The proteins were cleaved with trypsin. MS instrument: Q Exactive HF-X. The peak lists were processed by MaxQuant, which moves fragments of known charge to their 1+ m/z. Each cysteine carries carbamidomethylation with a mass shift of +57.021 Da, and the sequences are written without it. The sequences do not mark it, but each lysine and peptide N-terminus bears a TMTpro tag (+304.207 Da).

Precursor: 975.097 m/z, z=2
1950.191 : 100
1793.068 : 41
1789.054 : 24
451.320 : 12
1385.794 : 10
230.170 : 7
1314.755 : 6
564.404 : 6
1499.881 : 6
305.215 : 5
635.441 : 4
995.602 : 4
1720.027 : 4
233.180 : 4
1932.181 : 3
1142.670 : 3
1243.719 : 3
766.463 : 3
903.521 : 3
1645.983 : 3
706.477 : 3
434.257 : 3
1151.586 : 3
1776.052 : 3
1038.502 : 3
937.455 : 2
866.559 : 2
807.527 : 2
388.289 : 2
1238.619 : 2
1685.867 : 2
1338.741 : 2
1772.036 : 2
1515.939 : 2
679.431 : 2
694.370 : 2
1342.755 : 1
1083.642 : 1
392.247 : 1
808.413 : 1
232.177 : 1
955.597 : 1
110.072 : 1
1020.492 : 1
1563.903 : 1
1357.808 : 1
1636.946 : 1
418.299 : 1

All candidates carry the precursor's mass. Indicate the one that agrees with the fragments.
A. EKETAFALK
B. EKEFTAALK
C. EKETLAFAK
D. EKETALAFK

EKEFTAALK (B). Matched b and y ions by option: 10 for A, 14 for B, 6 for C and 6 for D.

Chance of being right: 99%
Labelled peaks:
451.320	y1+
1385.794	b7+
1314.755	b6+
564.404	y2+
305.215	tag ion
635.441	y3+
995.602	b3+
1142.670	b4+
1243.719	b5+
706.477	y4+
434.257	b1+
866.559	b2+
807.527	y5+
1515.939	y8+
1083.642	y7+